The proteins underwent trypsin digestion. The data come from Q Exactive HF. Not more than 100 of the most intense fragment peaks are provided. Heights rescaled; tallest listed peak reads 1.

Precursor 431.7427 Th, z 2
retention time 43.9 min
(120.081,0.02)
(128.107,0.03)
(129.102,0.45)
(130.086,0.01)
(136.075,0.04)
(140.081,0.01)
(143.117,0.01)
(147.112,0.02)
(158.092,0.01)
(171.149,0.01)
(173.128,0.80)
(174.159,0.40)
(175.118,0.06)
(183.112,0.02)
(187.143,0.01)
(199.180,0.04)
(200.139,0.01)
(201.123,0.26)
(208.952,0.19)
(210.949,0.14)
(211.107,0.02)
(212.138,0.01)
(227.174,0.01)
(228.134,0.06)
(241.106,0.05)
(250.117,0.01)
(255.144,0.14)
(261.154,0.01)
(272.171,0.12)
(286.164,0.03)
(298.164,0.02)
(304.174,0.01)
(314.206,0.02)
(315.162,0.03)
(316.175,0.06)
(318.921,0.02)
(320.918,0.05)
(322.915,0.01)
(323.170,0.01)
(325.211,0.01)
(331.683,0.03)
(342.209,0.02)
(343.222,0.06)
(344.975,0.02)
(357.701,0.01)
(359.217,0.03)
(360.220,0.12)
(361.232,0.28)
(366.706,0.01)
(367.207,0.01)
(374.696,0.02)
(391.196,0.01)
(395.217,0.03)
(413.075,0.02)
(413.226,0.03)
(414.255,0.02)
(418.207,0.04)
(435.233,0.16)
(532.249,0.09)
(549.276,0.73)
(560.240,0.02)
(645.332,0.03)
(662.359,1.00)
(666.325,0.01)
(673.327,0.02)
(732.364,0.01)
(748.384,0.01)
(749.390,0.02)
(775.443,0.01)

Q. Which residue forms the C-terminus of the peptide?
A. R = arginine.

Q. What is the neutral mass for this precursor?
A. Using (m/z − 1.00728) × 2, the mass is 861.471 Da.

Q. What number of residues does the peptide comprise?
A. Residues: 7.

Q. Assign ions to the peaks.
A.
m/z 136.075: Y immonium
m/z 158.092: y1-NH3
m/z 173.128: a2
m/z 175.118: y1
m/z 183.112: b2-H2O
m/z 199.180: internal LI-CO
m/z 200.139: internal IN-CO
m/z 201.123: b2
m/z 227.174: internal LI
m/z 228.134: internal IN
m/z 255.144: y2-NH3
m/z 272.171: y2
m/z 314.206: b3
m/z 323.170: y5-NH3 2+
m/z 331.683: y5 2+
m/z 391.196: internal INY
m/z 418.207: y3-NH3
m/z 435.233: y3
m/z 532.249: y4-NH3
m/z 549.276: y4
m/z 645.332: y5-NH3
m/z 662.359: y5
m/z 775.443: y6

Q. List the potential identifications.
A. SLINYPR 0.99